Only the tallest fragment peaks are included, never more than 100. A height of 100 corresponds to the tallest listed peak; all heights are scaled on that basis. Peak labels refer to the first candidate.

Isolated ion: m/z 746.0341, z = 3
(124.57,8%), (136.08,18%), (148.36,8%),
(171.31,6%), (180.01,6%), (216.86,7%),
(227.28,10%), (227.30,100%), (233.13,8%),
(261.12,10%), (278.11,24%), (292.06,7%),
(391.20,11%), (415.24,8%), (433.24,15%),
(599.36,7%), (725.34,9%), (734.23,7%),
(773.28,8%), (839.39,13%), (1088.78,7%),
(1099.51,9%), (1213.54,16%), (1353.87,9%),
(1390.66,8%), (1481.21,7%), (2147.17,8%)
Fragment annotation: y4 433.24, y6 725.34, y7 839.39, y9 1099.51, y11 1213.54, b2 278.11, b3 391.20, y4-H2O 415.24, imm. Y 136.08
Peptide: YNLLFALTSGGPYNYEGTQK
Posterior probability: 90%
Formula: C103H150N24O32; Explained intensity: 35%; Observed mass: 2235.080 Da; Residues whose order the peaks leave open: Y1-N2, L4-S9, P12-Y13, Y15-E16, G17-K20

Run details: The analysed material came from Arabidopsis thaliana. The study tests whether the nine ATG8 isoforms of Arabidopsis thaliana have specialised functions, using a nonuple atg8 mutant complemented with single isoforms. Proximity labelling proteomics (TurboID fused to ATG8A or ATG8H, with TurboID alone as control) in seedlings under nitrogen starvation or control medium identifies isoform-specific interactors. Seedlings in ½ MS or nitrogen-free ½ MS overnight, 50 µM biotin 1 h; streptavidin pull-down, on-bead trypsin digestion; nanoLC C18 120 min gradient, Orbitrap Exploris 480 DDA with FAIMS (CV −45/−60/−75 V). Conditions of this sample: strain: Col-0; material: seedlings, 7-day-old; extract: streptavidin pull-down of biotinylated proteins, on-bead trypsin digest. Digested with trypsin. The measurements used Orbitrap Exploris 480 as the mass spectrometer and HCD for fragmentation.